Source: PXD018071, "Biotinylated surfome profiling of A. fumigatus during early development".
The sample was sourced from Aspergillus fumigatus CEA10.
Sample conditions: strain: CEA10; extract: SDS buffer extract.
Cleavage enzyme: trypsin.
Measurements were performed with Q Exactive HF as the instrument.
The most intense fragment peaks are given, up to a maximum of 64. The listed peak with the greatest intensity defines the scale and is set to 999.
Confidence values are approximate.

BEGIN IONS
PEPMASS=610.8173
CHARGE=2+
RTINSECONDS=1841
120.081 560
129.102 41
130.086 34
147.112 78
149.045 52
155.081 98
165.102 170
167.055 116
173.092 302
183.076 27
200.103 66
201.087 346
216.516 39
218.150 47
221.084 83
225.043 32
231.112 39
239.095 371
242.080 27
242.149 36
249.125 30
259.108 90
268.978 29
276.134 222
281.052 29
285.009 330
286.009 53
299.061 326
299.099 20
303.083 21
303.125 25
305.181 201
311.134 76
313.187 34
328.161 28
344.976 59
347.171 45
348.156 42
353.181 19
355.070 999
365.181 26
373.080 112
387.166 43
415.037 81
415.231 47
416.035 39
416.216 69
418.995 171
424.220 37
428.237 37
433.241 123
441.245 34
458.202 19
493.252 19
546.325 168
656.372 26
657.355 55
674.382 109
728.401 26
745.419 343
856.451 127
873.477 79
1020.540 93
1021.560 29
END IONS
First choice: AEFQAQLQSAK
Chance of being right: 99%
Share of listed intensity explained: 48% | Cleavages seen: 9 of 10 | Protein's organism: Aspergillus fumigatus | Precursor neutral mass: 1219.620 Da | Order taken from the database: A1-E2
Assigned peaks: 120.08 -> imm F | 201.09 -> b2 | 745.42 -> y7 | 173.09 -> a2 | 276.13 -> internal-FQ | 305.18 -> y3 | 546.33 -> y5 | 856.45 -> y8-17 | 433.24 -> y4 | 674.38 -> y6 | 1020.54 -> y9 | 873.48 -> y8 | 147.11 -> y1 | 416.22 -> y4-17 | 200.10 -> internal-QA | 657.36 -> y6-17 | 415.23 -> y4-18 | 218.15 -> y2 | 347.17 -> internal-FQA | 348.16 -> b3 | 129.10 -> y1-18 | 428.24 -> y8-18^2+ | 242.15 -> internal-QL | 313.19 -> internal-AQL | 130.09 -> y1-17 | 441.25 -> internal-QAQL | 328.16 -> internal-QAQ | 183.08 -> b2-18 | 656.37 -> y6-18 | 458.20 -> b4-18